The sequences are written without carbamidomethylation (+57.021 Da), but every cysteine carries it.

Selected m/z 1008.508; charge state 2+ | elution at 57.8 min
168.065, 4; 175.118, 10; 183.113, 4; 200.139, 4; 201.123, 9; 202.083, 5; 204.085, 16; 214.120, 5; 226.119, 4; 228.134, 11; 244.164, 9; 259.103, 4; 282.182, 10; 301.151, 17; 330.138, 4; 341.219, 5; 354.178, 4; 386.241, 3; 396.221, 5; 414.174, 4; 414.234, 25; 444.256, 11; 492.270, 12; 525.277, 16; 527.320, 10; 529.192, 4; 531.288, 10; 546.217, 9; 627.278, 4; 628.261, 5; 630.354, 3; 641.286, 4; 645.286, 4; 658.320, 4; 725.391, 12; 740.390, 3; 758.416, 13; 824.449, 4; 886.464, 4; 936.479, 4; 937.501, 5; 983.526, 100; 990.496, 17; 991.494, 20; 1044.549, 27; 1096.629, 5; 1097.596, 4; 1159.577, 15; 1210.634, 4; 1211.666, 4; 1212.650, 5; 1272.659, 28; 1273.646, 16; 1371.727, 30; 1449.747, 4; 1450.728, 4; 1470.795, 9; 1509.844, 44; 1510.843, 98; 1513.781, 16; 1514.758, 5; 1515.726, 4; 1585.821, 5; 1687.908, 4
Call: NSGATDVVLDGYVTVGSHPK
Certainty: 99%
Mods: none
Molecular formula: C87H138N24O31
Calculated monoisotopic mass: 2014.9960 Da
Cleavages seen: 13 of 19
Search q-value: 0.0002
Protein: Choice-of-anchor I domain-containing protein (DPMN_115196, A0A9D4KM07)
Position in protein: 136-155
Species: Dreissena polymorpha
Precursor neutral mass: 2015.001 Da
Residues the ladder does not order: N1-S2, G11-Y12, T14-V15, G16-H18, P19-K20
Annotation: y13 1371.727, y12 1272.659, y10 1044.549, y5 525.277, y11 1159.577, y7 725.391, y14 1470.795, y2 244.164, b6 546.217, y15 1585.821, b2 202.083, b7-NH3 628.261, b4 330.138, b3 259.103, b7-H2O 627.278, y8 824.449, b6-NH3 529.192, b7 645.286

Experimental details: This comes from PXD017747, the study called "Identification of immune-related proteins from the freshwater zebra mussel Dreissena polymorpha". The analysed material came from Dreissena polymorpha. Protease for the digest: trypsin. The data come from Q Exactive HF.